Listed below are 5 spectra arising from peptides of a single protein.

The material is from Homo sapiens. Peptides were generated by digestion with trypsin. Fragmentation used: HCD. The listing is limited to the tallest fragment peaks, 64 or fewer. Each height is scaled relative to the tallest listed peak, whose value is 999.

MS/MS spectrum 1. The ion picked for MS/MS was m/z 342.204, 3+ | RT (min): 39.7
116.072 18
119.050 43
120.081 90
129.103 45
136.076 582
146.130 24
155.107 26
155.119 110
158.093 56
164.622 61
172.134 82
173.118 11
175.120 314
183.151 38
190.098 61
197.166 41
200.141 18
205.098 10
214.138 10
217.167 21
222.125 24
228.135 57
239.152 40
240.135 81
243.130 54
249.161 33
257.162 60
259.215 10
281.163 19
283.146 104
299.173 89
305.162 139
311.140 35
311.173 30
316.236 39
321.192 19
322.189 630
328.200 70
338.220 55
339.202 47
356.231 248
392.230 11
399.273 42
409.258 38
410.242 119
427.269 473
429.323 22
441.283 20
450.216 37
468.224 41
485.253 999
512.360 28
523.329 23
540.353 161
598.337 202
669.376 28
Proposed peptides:
* KQVALYFR | 99%
Peak identities: [(175.120, "y1"), (322.189, "y2"), (485.253, "y3"), (243.130, "y3++"), (598.337, "y4"), (669.376, "y5"), (257.162, "b2"), (356.231, "b3"), (427.269, "b4"), (214.138, "b4++"), (540.353, "b5"), (158.093, "y1-NH3"), (305.162, "y2-NH3"), (468.224, "y3-NH3"), (239.152, "b2-H2O"), (240.135, "b2-NH3"), (338.220, "b3-H2O"), (339.202, "b3-NH3"), (409.258, "b4-H2O"), (410.242, "b4-NH3"), (523.329, "b5-NH3"), (399.273, "a4"), (512.360, "a5"), (200.141, "int(QV-CO)"), (228.135, "int(QV)"), (283.146, "int(YF-CO)"), (299.173, "int(QVA)"), (311.140, "int(YF)"), (120.081, "Imm-F"), (136.076, "Imm-Y")]

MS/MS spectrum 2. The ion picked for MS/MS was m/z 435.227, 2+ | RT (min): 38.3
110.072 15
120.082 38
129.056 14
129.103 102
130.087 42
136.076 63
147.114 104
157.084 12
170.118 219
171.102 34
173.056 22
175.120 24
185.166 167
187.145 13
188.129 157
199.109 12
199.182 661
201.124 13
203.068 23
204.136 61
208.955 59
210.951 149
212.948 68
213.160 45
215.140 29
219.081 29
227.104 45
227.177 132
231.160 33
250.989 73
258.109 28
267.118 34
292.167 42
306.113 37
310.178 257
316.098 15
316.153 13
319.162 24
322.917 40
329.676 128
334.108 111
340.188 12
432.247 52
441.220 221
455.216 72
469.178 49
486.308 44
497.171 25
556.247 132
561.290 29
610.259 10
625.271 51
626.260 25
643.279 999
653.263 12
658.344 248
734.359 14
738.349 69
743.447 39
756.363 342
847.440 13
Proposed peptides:
* LLSDMYK | 99%
Peak identities: [(147.114, "y1"), (310.178, "y2"), (441.220, "y3"), (556.247, "y4"), (643.279, "y5"), (756.363, "y6"), (227.177, "b2"), (129.103, "y1-H2O"), (130.087, "y1-NH3"), (292.167, "y2-H2O"), (625.271, "y5-H2O"), (738.349, "y6-H2O"), (199.182, "a2"), (201.124, "int(LS)"), (203.068, "int(SD)"), (316.098, "int(SDM-H2O)"), (316.153, "int(LSD)"), (334.108, "int(SDM)"), (497.171, "int(SDMY)"), (136.076, "Imm-Y")]

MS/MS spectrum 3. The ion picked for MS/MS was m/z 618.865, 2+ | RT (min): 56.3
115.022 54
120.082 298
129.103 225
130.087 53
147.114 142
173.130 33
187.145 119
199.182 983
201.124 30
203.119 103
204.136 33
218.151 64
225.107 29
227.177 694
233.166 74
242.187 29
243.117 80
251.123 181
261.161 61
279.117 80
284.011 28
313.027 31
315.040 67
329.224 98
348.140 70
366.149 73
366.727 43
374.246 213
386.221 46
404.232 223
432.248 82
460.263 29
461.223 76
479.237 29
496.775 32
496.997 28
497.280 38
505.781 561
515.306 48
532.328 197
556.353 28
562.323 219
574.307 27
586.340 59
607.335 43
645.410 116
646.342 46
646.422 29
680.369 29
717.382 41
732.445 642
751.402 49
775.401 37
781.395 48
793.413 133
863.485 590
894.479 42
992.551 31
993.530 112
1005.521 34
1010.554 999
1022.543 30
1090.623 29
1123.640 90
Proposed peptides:
* LLFMSIKWAK | 99%
Peak identities: [(147.114, "y1"), (218.151, "y2"), (404.232, "y3"), (532.328, "y4"), (645.410, "y5"), (732.445, "y6"), (366.727, "y6++"), (863.485, "y7"), (432.248, "y7++"), (1010.554, "y8"), (505.781, "y8++"), (1123.640, "y9"), (562.323, "y9++"), (227.177, "b2"), (374.246, "b3"), (1090.623, "b9"), (129.103, "y1-H2O"), (130.087, "y1-NH3"), (201.124, "y2-NH3"), (386.221, "y3-H2O"), (515.306, "y4-NH3"), (992.551, "y8-H2O"), (993.530, "y8-NH3"), (496.775, "y8-H2O++"), (574.307, "b5-H2O"), (199.182, "a2"), (233.166, "int(LF-CO)"), (242.187, "int(IK)"), (251.123, "int(FM-CO)"), (261.161, "int(LF)"), (279.117, "int(FM)"), (348.140, "int(FMS-H2O)"), (366.149, "int(FMS)"), (460.263, "int(MSIK)"), (479.237, "int(LFMS)"), (120.082, "Imm-F"), (497.280, "y8-H2O++ isotope")]

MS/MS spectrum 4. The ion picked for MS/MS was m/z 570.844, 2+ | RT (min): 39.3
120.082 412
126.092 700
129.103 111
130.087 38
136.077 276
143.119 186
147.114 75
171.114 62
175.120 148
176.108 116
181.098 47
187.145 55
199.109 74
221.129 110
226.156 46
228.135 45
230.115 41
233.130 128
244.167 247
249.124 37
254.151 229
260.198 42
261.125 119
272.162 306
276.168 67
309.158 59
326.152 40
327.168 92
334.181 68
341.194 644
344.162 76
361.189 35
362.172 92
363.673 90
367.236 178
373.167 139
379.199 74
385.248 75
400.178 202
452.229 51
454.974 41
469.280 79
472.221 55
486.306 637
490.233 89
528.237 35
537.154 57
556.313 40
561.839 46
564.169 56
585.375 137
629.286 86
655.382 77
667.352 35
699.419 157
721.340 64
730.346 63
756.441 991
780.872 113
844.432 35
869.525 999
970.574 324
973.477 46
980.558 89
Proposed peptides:
* [+42.0106]-KTIGNVPITR | 99%
Peak identities: [(175.120, "y1"), (276.168, "y2"), (486.306, "y4"), (585.375, "y5"), (699.419, "y6"), (756.441, "y7"), (869.525, "y8"), (970.574, "y9"), (171.114, "b1"), (272.162, "b2"), (385.248, "b3"), (556.313, "b5"), (655.382, "b6"), (469.280, "y4-NH3"), (254.151, "b2-H2O"), (367.236, "b3-H2O"), (143.119, "a1"), (244.167, "a2"), (561.839, "precursor-H2O++")]

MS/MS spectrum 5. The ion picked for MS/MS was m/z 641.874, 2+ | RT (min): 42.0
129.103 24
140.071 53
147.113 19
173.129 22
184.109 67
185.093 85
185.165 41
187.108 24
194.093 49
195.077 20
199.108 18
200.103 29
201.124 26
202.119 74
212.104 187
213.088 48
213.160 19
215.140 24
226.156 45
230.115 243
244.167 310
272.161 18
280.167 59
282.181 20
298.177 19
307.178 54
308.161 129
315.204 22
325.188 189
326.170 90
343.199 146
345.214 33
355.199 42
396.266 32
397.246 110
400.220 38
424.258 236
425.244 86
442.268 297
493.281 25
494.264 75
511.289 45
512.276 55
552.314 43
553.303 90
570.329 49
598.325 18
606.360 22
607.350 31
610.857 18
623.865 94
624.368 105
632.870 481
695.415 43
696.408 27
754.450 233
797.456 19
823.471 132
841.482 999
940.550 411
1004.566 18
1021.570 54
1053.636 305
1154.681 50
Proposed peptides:
* QTLVSLAQPTPK | 99%
Peak identities: [(147.113, "y1"), (244.167, "y2"), (345.214, "y3"), (570.329, "y5"), (754.450, "y7"), (940.550, "y9"), (1053.636, "y10"), (1154.681, "y11"), (230.115, "b2"), (343.199, "b3"), (442.268, "b4"), (841.482, "b8"), (129.103, "y1-H2O"), (226.156, "y2-H2O"), (552.314, "y5-H2O"), (553.303, "y5-NH3"), (212.104, "b2-H2O"), (213.088, "b2-NH3"), (325.188, "b3-H2O"), (326.170, "b3-NH3"), (424.258, "b4-H2O"), (425.244, "b4-NH3"), (511.289, "b5-H2O"), (512.276, "b5-NH3"), (695.415, "b7-H2O"), (823.471, "b8-H2O"), (1021.570, "b10-H2O"), (202.119, "a2"), (315.204, "a3"), (632.870, "precursor-H2O++"), (173.129, "int(SL-CO)"), (185.165, "int(LV-CO)"), (187.108, "int(VS)"), (199.108, "int(PT)"), (200.103, "int(AQ)"), (201.124, "int(SL)"), (213.160, "int(LV)"), (215.140, "int(TL)"), (272.161, "int(SLA)"), (400.220, "int(SLAQ)")]

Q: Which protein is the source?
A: Nuclear receptor subfamily 2 group E member 1 (NR2E1, Q9Y466).

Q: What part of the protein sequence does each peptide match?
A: KQVALYFR (101-108), QTLVSLAQPTPK (154-165), LLFMSIKWAK (192-201), KTIGNVPITR (365-374), LLSDMYK (375-381).

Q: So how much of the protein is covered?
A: 12% coverage, from 47 of 385 residues.